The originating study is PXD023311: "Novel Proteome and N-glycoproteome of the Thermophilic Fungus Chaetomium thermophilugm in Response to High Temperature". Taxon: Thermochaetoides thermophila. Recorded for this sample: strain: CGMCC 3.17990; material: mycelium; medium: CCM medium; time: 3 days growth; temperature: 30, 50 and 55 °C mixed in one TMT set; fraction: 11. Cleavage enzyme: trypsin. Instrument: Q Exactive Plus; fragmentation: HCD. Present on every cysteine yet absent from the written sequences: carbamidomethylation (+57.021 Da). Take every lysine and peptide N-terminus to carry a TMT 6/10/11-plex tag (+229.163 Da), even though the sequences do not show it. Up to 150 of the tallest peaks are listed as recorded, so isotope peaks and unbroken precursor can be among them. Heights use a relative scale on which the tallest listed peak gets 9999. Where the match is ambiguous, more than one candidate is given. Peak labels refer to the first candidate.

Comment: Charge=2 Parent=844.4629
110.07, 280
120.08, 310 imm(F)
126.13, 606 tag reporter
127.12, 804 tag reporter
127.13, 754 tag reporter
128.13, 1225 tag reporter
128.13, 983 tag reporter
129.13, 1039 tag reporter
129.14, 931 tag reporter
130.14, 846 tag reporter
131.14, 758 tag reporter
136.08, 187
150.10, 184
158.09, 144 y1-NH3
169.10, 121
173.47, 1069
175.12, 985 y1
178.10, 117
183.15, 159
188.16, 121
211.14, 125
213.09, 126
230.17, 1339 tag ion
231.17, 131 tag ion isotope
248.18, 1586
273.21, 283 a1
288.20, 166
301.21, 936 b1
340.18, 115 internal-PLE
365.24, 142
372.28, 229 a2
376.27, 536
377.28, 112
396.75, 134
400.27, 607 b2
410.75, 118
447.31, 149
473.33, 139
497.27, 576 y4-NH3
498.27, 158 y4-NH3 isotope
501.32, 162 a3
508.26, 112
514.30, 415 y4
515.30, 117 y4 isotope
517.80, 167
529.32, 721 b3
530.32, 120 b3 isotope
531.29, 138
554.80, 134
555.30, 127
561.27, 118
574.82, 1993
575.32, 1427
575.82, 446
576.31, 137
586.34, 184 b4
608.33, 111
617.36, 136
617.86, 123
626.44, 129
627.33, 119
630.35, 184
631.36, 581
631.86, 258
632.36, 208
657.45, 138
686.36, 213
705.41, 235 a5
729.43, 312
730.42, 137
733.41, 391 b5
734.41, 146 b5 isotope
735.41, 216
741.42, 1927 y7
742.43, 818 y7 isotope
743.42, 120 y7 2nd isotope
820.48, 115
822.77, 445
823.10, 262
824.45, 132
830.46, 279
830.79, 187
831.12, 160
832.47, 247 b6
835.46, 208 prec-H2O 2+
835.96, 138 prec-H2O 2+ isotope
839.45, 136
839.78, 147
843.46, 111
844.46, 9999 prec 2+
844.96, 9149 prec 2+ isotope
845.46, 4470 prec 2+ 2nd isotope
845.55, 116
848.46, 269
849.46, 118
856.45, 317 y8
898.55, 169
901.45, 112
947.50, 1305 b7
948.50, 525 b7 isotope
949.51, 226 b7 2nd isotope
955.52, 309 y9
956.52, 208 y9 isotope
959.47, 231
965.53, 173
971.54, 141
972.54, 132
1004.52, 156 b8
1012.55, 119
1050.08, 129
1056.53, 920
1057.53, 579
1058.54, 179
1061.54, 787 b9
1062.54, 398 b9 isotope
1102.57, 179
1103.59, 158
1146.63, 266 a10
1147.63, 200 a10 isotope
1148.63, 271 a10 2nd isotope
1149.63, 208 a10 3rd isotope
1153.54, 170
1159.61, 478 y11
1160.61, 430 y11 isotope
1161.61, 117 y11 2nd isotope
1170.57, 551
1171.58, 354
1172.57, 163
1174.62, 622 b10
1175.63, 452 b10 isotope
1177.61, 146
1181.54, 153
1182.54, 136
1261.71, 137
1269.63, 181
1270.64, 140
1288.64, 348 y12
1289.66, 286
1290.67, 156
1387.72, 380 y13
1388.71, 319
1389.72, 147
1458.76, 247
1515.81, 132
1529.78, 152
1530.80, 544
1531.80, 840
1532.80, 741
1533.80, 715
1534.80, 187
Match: AVEGFVN[Deamidated]GGIPLER
Match probability: 99%
Calculated mass: 1686.9144 Da | Precursor error: -1.9 ppm | Intensity explained: 67% | Backbone bonds with an ion: 11 of 13 | Protein match: Importin N-terminal domain-containing protein (CTHT_0036850, G0S7M4) | Location: 533-546 | Species: Chaetomium thermophilum | Measured neutral mass: 1686.911 Da | Order taken from the database: P11-E13